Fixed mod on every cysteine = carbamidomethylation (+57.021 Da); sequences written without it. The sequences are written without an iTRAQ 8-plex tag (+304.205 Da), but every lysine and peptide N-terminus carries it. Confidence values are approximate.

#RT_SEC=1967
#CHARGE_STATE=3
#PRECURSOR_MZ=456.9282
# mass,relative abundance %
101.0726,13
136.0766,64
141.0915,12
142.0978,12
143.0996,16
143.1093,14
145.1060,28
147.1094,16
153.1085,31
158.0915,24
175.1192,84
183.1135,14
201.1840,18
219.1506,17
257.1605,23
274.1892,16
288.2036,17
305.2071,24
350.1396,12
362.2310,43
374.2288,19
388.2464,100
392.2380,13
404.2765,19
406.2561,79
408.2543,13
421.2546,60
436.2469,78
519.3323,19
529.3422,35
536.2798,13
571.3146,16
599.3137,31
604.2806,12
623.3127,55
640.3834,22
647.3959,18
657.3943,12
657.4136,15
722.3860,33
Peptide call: TIQVSDFVR
Assignment confidence: very strong, 99%
Chemical formula: C54[13C]7H101N16[15N]O18
Precursor mass error: -6.4 ppm
Intensity explained: 35%
Backbone bonds with an ion: 7 of 8
Protein: peptidylprolyl isomerase (FKBP9, A0ABI7WEB9)
Position in protein: 222-230
Organism: Felis catus
Precursor neutral mass: 1367.763 Da
Order not fixed by the main ion series: I2-Q3
Ions assigned: {"y1-NH3": 158.0915, "y1": 175.1192, "y2-NH3": 257.1605, "y2": 274.1892, "b1": 406.2561, "y3": 421.2546, "y4": 536.2798, "y5": 623.3127, "b3": 647.3959, "y6": 722.3860}

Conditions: This one is from Felis catus. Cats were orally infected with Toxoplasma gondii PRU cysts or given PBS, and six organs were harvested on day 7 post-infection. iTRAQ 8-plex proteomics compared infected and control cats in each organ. Recorded for this sample: time: 7 days post-infection. Protease for the digest: trypsin. Data were collected on TripleTOF 5600.